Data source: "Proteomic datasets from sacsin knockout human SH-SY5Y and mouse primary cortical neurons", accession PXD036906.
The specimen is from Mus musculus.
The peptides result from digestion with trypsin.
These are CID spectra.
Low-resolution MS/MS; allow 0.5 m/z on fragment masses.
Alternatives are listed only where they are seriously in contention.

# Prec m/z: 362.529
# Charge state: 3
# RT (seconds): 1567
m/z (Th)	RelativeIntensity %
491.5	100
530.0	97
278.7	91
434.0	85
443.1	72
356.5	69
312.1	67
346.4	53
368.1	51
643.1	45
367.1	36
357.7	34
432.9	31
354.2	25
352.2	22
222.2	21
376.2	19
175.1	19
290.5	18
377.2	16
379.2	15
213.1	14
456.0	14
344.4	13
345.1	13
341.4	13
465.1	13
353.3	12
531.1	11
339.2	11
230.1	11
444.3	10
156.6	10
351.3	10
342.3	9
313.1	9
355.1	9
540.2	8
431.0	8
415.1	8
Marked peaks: 175.1 y1 +R | 312.1 y2 +H | 156.6 y2^2+ | 443.1 y3 +M | 222.2 y3^2+ | 278.7 y4^2+ +L | 415.1 b3 +(+229.16)-AGG | 530.0 b4 +D | 643.1 b5 +L | 456.0 b7^2+ +MH | 356.5 prec-H2O^3+ | 444.3 y3 13C | 531.1 b4 13C
ID: (+229.16)-AGGDLMHR
Confidence: 90%
Modified residues: a TMT 6/10/11-plex tag on the N-terminus
Share of listed intensity explained: 45%
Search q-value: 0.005
Source protein: Diacylglycerol kinase zeta (Dgkz, Q80UP3)
Measured neutral mass: 1084.565 Da